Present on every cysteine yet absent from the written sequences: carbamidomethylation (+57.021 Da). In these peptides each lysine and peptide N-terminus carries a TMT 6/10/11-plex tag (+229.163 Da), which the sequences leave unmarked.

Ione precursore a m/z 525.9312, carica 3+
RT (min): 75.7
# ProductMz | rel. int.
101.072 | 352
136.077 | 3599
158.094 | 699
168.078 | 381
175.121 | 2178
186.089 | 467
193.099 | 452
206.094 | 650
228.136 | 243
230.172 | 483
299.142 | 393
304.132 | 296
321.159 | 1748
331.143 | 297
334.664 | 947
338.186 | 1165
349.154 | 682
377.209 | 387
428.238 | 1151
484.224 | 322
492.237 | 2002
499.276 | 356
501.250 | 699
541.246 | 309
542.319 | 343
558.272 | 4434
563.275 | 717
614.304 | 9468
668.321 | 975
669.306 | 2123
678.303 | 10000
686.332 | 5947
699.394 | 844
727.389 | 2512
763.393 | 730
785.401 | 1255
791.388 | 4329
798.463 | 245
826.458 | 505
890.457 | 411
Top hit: M[Oxidation]DADLVQGYYR
Probability correct: 99%
Explained intensity: 91%
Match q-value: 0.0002
From protein: FMN-binding domain protein (Dhaf_0738, B8FW16)
Position in protein: 26-36
Taxon: Desulfitobacterium hafniense
Observed mass: 1574.772 Da
Order not fixed by the main ion series: none
Peak annotations: 678.303: b4, 614.304: b4-CH4SO, 686.332: y5, 558.272: y4, 791.388: b5, 136.077: immonium Y, 727.389: b5-CH4SO, 175.121: y1, 669.306: y5-NH3, 492.237: b2, 321.159: y2-NH3, 785.401: y6, 338.186: y2, 428.238: b2-CH4SO, 763.393: a5, 563.275: b3, 158.094: y1-NH3, 501.250: y3, 349.154: int QGY, 826.458: b6-CH4SO, 230.172: whole tag, 186.089: int QG, 890.457: b6, 377.209: b1, 499.276: b3-CH4SO, 101.072: immonium Q, 484.224: y3-NH3, 541.246: y4-NH3, 228.136: int VQ

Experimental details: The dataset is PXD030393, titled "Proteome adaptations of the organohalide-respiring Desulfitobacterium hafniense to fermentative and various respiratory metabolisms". The sample comes from Desulfitobacterium hafniense DCB-2. Sample details: strain: DCB-2; material: cells; extract: OFF-Gel peptide fraction; fraction: 01. enzyme=trypsin. The instrument was Orbitrap Fusion Lumos, and the fragmentation method was HCD.